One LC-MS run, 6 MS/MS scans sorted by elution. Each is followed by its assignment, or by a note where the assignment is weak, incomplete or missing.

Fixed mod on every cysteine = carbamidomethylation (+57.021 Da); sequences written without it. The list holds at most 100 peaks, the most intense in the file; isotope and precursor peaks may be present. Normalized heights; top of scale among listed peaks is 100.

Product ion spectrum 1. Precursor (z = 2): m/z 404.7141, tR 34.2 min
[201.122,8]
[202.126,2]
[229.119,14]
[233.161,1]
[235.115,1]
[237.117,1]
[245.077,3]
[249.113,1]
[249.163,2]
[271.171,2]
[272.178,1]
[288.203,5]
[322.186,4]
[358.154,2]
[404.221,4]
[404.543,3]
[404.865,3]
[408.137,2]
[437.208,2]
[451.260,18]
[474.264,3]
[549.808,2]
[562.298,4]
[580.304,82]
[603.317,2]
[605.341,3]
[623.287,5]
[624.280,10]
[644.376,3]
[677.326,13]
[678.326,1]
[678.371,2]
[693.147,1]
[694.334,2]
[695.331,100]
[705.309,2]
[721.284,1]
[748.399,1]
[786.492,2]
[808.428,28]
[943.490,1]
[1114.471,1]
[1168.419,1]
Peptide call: LDQYAAK
Match confidence: long shot, 30%
Other candidates: something unlisted (likely, 70%)
Ions assigned: 695.331 [y6], 580.304 [y5], 229.119 [b2], 677.326 [y6-18], 201.122 [a2], 202.126 [a2 iso1], 678.326 [y6-18 iso1]

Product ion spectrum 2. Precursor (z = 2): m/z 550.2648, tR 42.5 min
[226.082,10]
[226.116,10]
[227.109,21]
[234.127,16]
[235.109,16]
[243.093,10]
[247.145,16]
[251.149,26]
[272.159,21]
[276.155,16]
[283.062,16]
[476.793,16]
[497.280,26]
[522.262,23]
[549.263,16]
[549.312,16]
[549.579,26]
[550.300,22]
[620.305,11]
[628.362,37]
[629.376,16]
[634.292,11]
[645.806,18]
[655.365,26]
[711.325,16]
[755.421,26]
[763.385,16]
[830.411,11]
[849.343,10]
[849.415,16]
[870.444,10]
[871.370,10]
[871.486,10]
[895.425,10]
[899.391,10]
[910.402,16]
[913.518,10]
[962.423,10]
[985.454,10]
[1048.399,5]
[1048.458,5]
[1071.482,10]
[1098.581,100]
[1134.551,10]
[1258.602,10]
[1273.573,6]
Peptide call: unidentified

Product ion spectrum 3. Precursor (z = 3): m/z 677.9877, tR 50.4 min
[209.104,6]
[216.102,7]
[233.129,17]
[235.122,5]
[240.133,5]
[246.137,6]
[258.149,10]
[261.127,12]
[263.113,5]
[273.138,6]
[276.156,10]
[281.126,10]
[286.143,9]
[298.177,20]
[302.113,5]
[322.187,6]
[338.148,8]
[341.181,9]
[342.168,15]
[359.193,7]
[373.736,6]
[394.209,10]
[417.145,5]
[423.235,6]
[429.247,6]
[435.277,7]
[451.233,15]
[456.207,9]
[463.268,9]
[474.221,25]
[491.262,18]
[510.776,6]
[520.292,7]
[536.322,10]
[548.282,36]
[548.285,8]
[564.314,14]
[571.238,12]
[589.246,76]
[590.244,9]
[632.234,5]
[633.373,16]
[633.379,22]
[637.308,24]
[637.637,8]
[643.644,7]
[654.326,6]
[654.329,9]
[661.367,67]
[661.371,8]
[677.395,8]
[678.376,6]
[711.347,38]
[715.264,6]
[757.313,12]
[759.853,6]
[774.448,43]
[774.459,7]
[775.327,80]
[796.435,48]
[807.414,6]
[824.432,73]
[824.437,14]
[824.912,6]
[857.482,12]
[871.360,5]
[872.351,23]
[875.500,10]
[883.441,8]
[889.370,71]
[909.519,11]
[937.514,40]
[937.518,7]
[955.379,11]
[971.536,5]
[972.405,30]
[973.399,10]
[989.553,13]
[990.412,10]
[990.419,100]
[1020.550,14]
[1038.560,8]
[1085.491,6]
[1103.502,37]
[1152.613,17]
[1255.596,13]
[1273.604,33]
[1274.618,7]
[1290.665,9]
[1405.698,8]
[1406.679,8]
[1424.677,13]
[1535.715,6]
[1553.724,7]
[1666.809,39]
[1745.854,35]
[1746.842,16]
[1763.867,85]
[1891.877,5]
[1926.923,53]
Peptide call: no reliable match

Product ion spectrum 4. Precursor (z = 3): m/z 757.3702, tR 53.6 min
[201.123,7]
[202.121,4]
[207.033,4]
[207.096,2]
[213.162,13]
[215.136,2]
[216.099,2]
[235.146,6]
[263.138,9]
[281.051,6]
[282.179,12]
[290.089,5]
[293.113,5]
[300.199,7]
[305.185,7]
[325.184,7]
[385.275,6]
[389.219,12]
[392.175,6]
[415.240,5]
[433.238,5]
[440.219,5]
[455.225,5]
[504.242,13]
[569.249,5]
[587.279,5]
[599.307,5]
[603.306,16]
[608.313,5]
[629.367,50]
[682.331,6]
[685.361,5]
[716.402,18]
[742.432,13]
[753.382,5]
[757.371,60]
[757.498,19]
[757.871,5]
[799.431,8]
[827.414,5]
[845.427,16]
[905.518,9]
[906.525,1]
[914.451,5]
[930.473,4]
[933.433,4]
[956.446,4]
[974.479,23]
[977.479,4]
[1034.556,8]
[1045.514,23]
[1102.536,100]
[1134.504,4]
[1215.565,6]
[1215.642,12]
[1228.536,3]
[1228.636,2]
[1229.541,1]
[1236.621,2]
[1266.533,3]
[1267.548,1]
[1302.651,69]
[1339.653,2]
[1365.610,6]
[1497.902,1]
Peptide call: VKDIGDGVYECEYLPVQTGK
Match confidence: very likely, 90%
Formula: C100H156N24O34S
Explained intensity: 19%
Backbone bonds with an ion: 6 of 19
Ions assigned: 629.367 [y6], 974.479 [b17-18^2+], 905.518 [y8], 1034.556 [y9], 325.184 [b3-18], 305.185 [y3], 1365.610 [b12], 415.240 [y4-18], 433.238 [y4], 685.361 [b7], 930.473 [b9-17], 906.525 [y8 iso1]

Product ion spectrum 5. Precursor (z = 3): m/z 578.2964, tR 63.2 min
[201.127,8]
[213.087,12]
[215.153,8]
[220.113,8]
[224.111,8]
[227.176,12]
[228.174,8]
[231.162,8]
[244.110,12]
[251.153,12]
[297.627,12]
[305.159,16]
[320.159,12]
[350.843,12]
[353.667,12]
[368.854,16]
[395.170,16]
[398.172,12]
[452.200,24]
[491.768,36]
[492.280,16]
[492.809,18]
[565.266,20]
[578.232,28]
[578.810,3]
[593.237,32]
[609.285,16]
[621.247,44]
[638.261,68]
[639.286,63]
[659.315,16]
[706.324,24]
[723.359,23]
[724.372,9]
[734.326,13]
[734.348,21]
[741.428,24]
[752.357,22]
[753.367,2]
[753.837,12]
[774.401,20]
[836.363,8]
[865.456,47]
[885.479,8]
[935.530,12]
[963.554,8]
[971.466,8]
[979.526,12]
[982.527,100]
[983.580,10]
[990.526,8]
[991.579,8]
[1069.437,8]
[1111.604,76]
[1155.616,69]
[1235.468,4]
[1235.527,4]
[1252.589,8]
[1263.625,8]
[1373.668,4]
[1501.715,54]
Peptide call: WGEQHIPGSPYHIIV
Match confidence: very likely, 85%
Other candidates: something unlisted (long shot, 15%)
Formula: C82H117N21O21
Explained intensity: 31%
Backbone bonds with an ion: 6 of 14
Ions assigned: 982.527 [y9], 638.261 [b5], 639.286 [int. PGSPYH], 621.247 [b5-17], 491.768 [y9^2+], 741.428 [y6], 734.326 [b6-17], 244.110 [b2], 885.479 [y8], 1252.589 [b11], 1235.527 [b11-17]

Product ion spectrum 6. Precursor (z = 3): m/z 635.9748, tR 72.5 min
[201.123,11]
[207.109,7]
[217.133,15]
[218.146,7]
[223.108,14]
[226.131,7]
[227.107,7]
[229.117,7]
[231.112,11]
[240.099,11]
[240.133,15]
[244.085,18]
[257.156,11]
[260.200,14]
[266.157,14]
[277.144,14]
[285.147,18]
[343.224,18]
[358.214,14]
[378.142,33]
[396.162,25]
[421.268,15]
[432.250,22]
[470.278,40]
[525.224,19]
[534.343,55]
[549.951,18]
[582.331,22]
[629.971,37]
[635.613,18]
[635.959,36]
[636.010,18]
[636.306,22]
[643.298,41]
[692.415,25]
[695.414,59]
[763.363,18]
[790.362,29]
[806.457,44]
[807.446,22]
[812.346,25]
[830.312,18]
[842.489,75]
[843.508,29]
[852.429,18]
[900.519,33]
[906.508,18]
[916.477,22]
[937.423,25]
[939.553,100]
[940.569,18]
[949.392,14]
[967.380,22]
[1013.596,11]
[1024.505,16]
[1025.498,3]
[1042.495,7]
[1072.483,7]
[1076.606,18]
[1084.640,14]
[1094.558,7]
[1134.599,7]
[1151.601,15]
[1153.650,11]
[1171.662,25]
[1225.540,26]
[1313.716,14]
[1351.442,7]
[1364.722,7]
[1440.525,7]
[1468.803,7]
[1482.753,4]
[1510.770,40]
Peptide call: EEHFTADHPFLFFIR
Match confidence: likely, 75%
Other candidates: something unlisted (long shot, 25%)
Ions assigned: 939.553 [y7], 842.489 [y6], 695.414 [y5], 470.278 [y7^2+], 1510.770 [y12], 629.971 [precursor-18^3+], 378.142 [b3-18], 967.380 [b8], 582.331 [y4], 830.312 [b7], 549.951 [y13^3+], 1076.606 [y8], 949.392 [b8-18]

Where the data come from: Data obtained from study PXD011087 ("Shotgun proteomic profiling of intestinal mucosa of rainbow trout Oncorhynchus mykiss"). This one is from Oncorhynchus mykiss. Experimental condition: material: posterior intestinal mucosa; treatment: mock exposure (sterile tryptic soya broth); time: 3 days post exposure; extract: FASP tryptic digest. Protease for the digest: trypsin. Data were collected on TripleTOF 5600.